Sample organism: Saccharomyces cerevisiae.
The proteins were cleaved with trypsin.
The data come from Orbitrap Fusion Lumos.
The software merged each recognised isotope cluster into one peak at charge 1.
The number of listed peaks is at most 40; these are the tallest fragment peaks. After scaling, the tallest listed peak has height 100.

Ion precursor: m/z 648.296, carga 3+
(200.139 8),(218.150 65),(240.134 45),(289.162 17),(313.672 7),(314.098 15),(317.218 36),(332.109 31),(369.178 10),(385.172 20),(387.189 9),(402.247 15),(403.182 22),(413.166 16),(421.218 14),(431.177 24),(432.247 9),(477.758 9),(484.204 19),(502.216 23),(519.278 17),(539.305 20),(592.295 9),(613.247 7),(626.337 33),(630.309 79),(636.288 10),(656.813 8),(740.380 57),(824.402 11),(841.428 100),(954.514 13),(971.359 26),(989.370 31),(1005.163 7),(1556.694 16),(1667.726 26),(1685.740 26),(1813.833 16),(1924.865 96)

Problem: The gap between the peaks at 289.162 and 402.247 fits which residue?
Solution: Here the gap is 113.085, a match for leucine or isoleucine (L/I) with its residue mass of 113.084.

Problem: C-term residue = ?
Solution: The residue is arginine (R).

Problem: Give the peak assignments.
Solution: 289.162: y2, 402.247: y3, 539.305: y4, 626.337: y5, 313.672: y5^2, 740.380: y6, 841.428: y7, 421.218: y7^2, 954.514: y8, 477.758: y8^2, 592.295: y10^2, 656.813: y11^2, 1556.694: y13, 1685.740: y14, 1813.833: y15, 387.189: b3, 502.216: b4, 989.370: b8, 824.402: y7-17, 1667.726: y14-18, 240.134: b2-18, 369.178: b3-18, 484.204: b4-18, 613.247: b5-18, 971.359: b8-18

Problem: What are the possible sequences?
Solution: EKEDEENDITNSHINR, 99%

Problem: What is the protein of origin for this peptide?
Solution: Kinetochore protein SLK19 (SLK19, Q08581), residues 256 to 271.

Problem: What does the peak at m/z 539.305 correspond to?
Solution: The signal at m/z 539.305 is annotated y4: the last 4 residues (HINR), charge 1+.

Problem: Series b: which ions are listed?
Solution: b3, b4 and b8.